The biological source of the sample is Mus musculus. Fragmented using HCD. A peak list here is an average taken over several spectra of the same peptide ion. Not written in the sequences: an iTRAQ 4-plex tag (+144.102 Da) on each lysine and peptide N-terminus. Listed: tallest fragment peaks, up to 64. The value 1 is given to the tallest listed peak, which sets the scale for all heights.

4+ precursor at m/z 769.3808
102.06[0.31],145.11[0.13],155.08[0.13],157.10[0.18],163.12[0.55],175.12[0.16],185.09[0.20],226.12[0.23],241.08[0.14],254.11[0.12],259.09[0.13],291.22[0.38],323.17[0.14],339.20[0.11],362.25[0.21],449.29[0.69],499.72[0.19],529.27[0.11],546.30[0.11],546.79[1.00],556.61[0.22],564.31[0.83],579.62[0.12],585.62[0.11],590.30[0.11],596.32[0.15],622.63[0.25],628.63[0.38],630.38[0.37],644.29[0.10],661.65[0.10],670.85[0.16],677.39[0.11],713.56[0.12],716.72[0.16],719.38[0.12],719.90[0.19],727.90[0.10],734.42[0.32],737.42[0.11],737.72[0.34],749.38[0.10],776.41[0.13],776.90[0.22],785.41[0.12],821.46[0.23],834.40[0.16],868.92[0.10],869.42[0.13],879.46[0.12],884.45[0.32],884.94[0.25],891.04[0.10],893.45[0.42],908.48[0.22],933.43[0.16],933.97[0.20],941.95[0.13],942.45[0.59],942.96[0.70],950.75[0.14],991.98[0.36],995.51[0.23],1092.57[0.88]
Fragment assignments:
mz,ion
102.06,Imm-E
145.11,whole tag
157.10,int(PS-CO)
185.09,int(PS)
291.22,y1
339.20,y5++
362.25,y2
449.29,y3
529.27,int(PSSSGI)
546.30,y4-H2O
546.79,y10++
556.61,b11+++
564.31,y4
585.62,b12+++
596.32,y11++
628.63,b13+++
630.38,b4-H3PO4
661.65,b14+++
670.85,b8++
677.39,y5
719.38,b9++
727.90,b10-H3PO4++
734.42,y6
776.90,b10++
785.41,b11-H3PO4++
821.46,y7
834.40,b11++
868.92,b12-H2O++
869.42,b12-NH3++
893.45,b13-H3PO4++
908.48,y8
933.43,b13-H2O++
942.45,b13++
942.96,b13++ iso1
991.98,b14++
995.51,y9
1092.57,y10
Interpretation: GKSS(ph)PKENPDDSEVPSSSGIDSAK
Estimated probability: 0.75
Runners-up: GKS(ph)SPKENPDDSEVPSSSGIDSAK - 0.25
Localization is not certain.